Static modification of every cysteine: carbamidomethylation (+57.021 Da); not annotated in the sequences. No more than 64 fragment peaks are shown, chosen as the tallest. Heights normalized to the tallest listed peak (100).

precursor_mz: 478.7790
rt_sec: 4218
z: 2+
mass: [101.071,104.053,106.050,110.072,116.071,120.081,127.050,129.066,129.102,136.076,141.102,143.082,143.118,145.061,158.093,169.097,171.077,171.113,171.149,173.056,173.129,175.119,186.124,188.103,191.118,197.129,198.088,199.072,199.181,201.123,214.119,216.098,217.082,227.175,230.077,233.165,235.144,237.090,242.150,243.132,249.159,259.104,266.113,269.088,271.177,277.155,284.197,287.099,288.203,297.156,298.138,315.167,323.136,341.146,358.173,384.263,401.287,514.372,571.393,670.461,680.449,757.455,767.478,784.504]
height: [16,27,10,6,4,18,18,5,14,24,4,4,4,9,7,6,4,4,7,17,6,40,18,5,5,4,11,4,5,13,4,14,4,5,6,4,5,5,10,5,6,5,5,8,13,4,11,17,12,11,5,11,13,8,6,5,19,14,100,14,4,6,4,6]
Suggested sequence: GDNVGLLLR
Probability correct: 0.99
Other contenders: -
Mass error: -1.7 ppm; Matched intensity: 51%; Bond coverage: 7 of 8; Neutral mass: 955.543 Da; Cleavage: one end was not made by the enzyme; Residues the ladder does not order: G1-D2
Assignments: 175.119 y1 | 288.203 y2 | 401.287 y3 | 514.372 y4 | 571.393 y5 | 670.461 y6 | 784.504 y7 | 173.056 b2 | 287.099 b3 | 158.093 y1-NH3 | 271.177 y2-NH3 | 384.263 y3-NH3 | 767.478 y7-NH3 | 269.088 b3-H2O | 145.061 a2 | 259.104 a3 | 143.118 internal-GL-CO | 171.113 internal-GL | 186.124 internal-NV-CO | 199.181 internal-LL-CO | 214.119 internal-NV | 227.175 internal-LL | 230.077 internal-DN | 284.197 internal-GLL

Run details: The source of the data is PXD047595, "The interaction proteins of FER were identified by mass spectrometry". Origin (species): Arabidopsis thaliana. Sample conditions: genotype: FER-GFP transgenic; treatment: FER-GFP pull-down. Protein digestion was performed with trypsin. Acquired on Q Exactive Plus with HCD.